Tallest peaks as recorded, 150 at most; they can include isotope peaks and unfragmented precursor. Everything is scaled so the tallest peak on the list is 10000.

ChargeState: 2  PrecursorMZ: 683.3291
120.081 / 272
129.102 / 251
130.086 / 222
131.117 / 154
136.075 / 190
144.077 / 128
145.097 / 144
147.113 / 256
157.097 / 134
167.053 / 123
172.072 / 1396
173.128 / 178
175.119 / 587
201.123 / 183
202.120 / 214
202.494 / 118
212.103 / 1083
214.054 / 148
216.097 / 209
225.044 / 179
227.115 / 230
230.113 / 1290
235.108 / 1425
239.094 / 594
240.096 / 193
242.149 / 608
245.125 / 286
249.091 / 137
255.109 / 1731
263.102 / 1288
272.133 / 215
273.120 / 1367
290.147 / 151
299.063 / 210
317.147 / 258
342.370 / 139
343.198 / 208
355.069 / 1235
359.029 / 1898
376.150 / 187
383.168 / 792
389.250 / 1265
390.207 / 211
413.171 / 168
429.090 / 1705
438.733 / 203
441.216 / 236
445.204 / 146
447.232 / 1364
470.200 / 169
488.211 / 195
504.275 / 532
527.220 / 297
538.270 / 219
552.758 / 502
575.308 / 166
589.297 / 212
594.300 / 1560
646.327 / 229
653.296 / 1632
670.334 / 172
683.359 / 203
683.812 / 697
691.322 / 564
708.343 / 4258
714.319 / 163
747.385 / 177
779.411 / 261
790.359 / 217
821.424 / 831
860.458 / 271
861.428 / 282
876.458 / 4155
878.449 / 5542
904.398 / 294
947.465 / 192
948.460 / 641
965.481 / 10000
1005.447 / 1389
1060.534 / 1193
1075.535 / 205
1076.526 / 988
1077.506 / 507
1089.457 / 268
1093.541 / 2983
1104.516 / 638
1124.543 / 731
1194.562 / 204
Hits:
1) (carb)-GATQSGINFGNTR (85%)
PTMs: carbamylation on the N-terminus
Monoisotopic mass: 1364.6433 Da
Intensity explained: 56%
Bonds covered: 10 of 12
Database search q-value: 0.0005
Observed mass: 1364.644 Da
Residues whose order the peaks leave open: G1-A2, N11-T12
Peak identities:
120.081 immonium F
144.077 a2+
172.072 b2+
175.119 y1+
202.120 internal TQ-CO
212.103 internal TQ-H2O
216.097 internal QS
230.113 internal TQ
245.125 a3+
255.109 b3-H2O+
273.120 b3+
317.147 internal TQS
383.168 b4-H2O+
390.207 y3+
447.232 y4+
470.200 b5-H2O+
488.211 b5+
527.220 b6-H2O+
538.270 y10-H2O++
594.300 y5+
691.322 y6-NH3+
708.343 y6+
821.424 y7+
861.428 y8-NH3+
878.449 y8+
947.465 y9-H2O+
948.460 y9-NH3+
965.481 y9+
1075.535 y10-H2O+
1093.541 y10+

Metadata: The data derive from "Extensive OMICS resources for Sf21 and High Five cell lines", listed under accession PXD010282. Species in the dataset: Spodoptera frugiperda and Trichoplusia ni. Experimental condition: strain: High Five; material: cells; extract: tryptic peptides, high pH reversed-phase prefractionated; method: MaxQuant Andromeda peak list, HCD FTMS. The digesting enzyme was trypsin. The software merged each recognised isotope cluster into one peak at charge 1.